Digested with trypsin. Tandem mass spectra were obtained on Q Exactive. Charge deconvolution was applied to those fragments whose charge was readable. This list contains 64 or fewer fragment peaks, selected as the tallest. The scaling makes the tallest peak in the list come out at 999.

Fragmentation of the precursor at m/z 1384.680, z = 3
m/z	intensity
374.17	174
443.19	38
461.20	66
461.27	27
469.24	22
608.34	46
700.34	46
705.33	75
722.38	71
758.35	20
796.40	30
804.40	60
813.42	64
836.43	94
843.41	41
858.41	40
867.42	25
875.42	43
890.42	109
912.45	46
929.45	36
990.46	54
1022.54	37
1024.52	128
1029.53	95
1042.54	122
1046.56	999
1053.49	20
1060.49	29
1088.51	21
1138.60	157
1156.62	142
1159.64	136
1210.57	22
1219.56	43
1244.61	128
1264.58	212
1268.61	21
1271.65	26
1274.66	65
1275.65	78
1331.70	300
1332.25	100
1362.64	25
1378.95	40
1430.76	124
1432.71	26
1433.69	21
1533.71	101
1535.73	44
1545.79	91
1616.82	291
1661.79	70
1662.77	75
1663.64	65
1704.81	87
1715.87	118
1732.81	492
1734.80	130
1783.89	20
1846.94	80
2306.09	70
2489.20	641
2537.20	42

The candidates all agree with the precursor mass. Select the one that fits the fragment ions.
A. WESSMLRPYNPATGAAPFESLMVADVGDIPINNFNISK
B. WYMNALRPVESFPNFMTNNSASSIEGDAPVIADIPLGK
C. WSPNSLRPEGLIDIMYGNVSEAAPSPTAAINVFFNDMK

A. In terms of matched b and y ions, the counts are 19 for A, 1 for B and 0 for C.

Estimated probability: 99%
Peak assignments:
- y9, 1046.56
- b16, 1732.81
- y12, 1331.70
- y15, 1616.82
- b10, 1264.58
- int PFE, 374.17
- y10, 1159.64
- y13, 1430.76
- b7, 890.42
- b13, 1533.71
- y9-NH3, 1029.53
- y7, 836.43
- y14, 1545.79
- a16, 1704.81
- y17, 1846.94
- int PFESLM, 705.33
- y6, 722.38
- b15, 1661.79
- b21, 2306.09
- int PFES, 461.20
- int PINNFN, 700.34
- y5, 608.34
- b16-NH3 2+, 858.41
- y4, 461.27
- b22-NH3 2+, 1210.57
- int PATGAA, 469.24
- b23 2+, 1268.61
- b13-H2O 2+, 758.35
- b19 2+, 1053.49